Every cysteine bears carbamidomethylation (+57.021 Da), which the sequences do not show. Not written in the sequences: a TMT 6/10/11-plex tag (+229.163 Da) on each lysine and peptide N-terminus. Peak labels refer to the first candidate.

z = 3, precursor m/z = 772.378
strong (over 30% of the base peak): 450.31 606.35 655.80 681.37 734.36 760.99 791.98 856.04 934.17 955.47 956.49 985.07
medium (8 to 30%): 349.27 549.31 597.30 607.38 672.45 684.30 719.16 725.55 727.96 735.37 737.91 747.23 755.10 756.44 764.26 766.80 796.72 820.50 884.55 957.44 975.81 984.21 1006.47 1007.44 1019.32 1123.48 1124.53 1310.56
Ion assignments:
955.47: b7
606.35: y6
734.36: y8
450.31: y4
984.21: b19++
684.30: b11++
607.38: y6 13C
766.80: precursor-H2O+++
349.27: y3
1006.47: y12
1123.48: b9
549.31: y5
Rank 1: PAQQDGEPAWGSGAGAGVTSSR
Conf.: 0.90
Close rivals: none in contention
PTMs: only the fixed ones; Calculated monoisotopic mass: 2314.1141 Da; Share of listed intensity explained: 26%; Protein: Reticulon-1 (Rtn1, Q8K0T0); Organism: Mus musculus; Precursor neutral mass: 2314.112 Da

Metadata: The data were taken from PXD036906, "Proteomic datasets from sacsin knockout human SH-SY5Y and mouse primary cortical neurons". The specimen is from Mus musculus. Digestion protease: trypsin. These are CID spectra. Fragment tolerance: 0.5 m/z.